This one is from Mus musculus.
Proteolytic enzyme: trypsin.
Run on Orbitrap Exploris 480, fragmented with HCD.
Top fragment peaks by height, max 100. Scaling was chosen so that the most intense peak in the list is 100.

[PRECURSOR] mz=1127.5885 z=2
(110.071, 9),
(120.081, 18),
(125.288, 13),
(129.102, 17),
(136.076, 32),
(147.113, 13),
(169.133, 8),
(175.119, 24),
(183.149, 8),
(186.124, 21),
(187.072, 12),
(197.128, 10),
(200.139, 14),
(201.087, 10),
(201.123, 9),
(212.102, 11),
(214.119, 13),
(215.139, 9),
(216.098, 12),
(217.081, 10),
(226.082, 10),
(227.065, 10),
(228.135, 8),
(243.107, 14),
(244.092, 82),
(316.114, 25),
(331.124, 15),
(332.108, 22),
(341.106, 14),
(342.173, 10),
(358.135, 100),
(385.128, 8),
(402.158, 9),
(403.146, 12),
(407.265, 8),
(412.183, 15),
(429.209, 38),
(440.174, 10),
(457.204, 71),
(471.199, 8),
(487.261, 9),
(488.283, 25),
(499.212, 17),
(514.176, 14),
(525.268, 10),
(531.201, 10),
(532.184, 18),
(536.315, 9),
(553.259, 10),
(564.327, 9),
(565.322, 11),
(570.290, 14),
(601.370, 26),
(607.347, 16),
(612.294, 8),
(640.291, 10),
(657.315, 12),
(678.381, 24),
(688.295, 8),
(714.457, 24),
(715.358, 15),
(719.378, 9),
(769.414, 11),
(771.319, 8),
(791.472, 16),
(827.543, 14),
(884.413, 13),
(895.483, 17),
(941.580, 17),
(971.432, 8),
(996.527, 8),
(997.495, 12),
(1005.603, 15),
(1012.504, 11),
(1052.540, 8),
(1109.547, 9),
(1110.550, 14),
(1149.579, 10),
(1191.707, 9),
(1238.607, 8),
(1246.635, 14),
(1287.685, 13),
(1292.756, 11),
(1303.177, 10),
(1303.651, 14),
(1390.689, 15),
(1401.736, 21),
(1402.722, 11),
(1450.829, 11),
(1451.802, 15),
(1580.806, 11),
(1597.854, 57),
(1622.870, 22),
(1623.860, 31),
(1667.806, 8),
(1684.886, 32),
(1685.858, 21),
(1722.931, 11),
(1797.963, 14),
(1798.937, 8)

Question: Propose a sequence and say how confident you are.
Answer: DQNVLSPVNC[Carbamidomethyl]WNLLLNQVK (0.99)

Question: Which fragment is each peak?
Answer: y1-H2O = 129.102, y1 = 147.113, a2 = 216.098, b2-H2O = 226.082, b2-NH3 = 227.065, b2 = 244.092, b3-NH3 = 341.106, b3 = 358.135, a4 = 429.209, b4-NH3 = 440.174, b4 = 457.204, internal-PVNC[Carbamidomethyl] = 471.199, y4 = 488.283, b5-NH3 = 553.259, y9²⁺ = 564.327, b5 = 570.290, y5 = 601.370, b6-NH3 = 640.291, b6 = 657.315, y6 = 714.457, y7 = 827.543, y8 = 941.580, y10 = 1287.685, y11 = 1401.736, y13-NH3 = 1580.806, y13 = 1597.854, y14 = 1684.886, y15 = 1797.963
Another precursor seems to contribute: SQDAEVGDGTTSVTLLAAEFLK, charge 2, m/z 1126.57; its peaks: b3 = 331.124, y3 = 407.265, y5 = 607.347, y6 = 678.381, y7 = 791.472, y9 = 1005.603, y11 = 1191.707, y12 = 1292.756, y16 = 1622.870